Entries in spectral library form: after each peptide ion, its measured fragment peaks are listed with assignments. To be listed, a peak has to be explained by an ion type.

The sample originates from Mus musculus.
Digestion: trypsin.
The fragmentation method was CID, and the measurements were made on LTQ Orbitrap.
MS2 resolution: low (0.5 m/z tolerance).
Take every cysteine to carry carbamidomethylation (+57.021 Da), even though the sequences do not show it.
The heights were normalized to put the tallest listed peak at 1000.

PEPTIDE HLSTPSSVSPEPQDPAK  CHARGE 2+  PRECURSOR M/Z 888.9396
251.1 : 85 <b2>
315.3 : 250 <y3>
421.4 : 139 <b4-H2O>
439.2 : 113 <b4>
655.4 : 533 <y6>
656.5 : 220 <y6 13C>
763.9 : 142 <y15^2>
791.4 : 173 <b8-H2O>
792.6 : 106 <b8-H2O 13C>
809.4 : 396 <b8>
810.5 : 129 <b8 13C>
820.7 : 70 <y16^2>
880.1 : 1000 <p-H2O^2>
968.5 : 604 <y9>
969.5 : 195 <y9 13C>
1067.7 : 125 <y10>
1104.6 : 79 <b11-H2O>
1122.6 : 316 <b11>
1123.6 : 214 <b11 13C>
1338.6 : 672 <y13>
1339.7 : 567 <y13 13C>
1439.8 : 269 <y14>
1440.8 : 208 <y14 13C>
1444.6 : 157 <b14-H2O>
1462.7 : 604 <b14>
1463.7 : 462 <b14 13C>
1508.7 : 67 <y15-H2O>
1526.8 : 870 <y15>
1527.7 : 645 <y15 13C>
Conf.: 99%